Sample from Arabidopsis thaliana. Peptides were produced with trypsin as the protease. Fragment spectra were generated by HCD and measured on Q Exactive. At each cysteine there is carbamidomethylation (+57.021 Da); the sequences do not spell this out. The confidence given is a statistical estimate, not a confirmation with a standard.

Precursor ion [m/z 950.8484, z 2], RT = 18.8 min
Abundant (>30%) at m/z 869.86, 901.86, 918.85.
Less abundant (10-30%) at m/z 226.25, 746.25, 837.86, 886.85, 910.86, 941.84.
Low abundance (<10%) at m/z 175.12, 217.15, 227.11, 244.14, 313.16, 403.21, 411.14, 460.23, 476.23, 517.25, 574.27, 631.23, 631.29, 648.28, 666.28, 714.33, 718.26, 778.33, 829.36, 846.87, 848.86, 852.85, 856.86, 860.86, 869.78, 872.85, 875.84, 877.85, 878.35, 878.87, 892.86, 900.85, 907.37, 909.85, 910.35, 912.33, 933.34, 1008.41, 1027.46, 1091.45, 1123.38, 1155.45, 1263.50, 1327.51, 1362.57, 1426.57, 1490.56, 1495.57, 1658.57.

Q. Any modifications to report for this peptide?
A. Yes. Present: phosphorylation on S3, oxidation on M7 and oxidation on M10.

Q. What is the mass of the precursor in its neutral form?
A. Subtract 1.00728 from the m/z and multiply the result by 2: 1899.682 Da.

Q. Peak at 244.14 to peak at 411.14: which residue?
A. The spacing of 167.00 matches serine (S) with phosphorylation, whose residue mass is 167.00.

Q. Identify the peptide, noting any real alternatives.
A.
#1 SRS[+79.9663]YGDM[+15.9949]TEM[+15.9949]GGGGGGGGR (98%)

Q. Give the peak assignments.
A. 175.12 y1+, 227.11 b2-NH3+, 244.14 b2+, 313.16 b3-H3PO4+, 403.21 y5+, 411.14 b3+, 460.23 y6+, 476.23 b4-H3PO4+, 517.25 y7+, 574.27 y8+, 631.23 b5+, 631.29 y9+, 648.28 b6-H3PO4+, 714.33 y10-CH4SO+, 718.26 a6+, 746.25 b6+, 778.33 y10+, 901.86 precursor-H3PO4++, 907.37 y11+, 918.85 precursor-CH4SO++, 941.84 precursor-H2O++, 1008.41 y12+, 1091.45 y13-CH4SO+, 1123.38 b9+, 1155.45 y13+, 1263.50 y15-CH4SO+, 1327.51 y15+, 1426.57 y16-CH4SO+, 1490.56 y16+

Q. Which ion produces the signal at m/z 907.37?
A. The ion at m/z 907.37 is y11+, corresponding to the last 11 residues (EMGGGGGGGGR), charge 1+.